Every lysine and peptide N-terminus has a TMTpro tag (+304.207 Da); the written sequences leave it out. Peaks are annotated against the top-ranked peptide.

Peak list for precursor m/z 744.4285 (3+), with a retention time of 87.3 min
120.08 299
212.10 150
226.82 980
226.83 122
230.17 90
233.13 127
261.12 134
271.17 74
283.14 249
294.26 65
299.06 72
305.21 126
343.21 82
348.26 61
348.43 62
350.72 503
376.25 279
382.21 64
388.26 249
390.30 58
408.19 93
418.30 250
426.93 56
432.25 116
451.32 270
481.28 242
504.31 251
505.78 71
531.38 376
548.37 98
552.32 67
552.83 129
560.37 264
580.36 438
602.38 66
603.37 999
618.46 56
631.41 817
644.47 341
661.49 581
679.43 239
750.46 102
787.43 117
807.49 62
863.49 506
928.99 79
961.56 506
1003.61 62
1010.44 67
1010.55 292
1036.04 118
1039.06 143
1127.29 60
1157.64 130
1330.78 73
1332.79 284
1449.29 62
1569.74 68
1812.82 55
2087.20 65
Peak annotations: 603.37 is b3, 863.49 is b5, 961.56 is y7, 580.36 is y2, 120.08 is immonium F, 1010.55 is b6, 376.25 is b1, 451.32 is y1, 504.31 is b2, 283.14 is internal-PGGA, 481.28 is y7^2, 679.43 is y3, 212.10 is internal-PGG, 1157.64 is b7, 305.21 is cleaved tag, 750.46 is y4, 408.19 is internal-PYF, 382.21 is internal-PGGAV, 807.49 is y5, 348.26 is a1
Proposed sequence: AQVPYFFLPGGAVEK (99%)
Theoretical neutral mass: 2230.2647 Da
Precursor mass error: -0.5 ppm
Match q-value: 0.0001
Protein match: tRNA-specific adenosine deaminase (tadA, Q6MR63)
Taxon: Bdellovibrio bacteriovorus
Measured neutral mass: 2230.264 Da
Order not shown by the fragments: P4-Y5, P9-G10

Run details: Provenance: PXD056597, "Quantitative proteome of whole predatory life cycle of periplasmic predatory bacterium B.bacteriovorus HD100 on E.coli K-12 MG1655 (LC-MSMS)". The origin of the sample is Bdellovibrio bacteriovorus HD100. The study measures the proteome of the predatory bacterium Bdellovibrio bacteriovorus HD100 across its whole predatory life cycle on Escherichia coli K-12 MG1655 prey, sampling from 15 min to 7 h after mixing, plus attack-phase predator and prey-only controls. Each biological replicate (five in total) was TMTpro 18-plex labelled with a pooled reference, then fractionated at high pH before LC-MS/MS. Recorded for this sample: strain: HD100 and K-12 MG1655; material: cell pellet; genotype: wild type; medium: Ca/HEPES buffer. Proteins were subjected to digestion with trypsin. Data acquired on Orbitrap Fusion Lumos.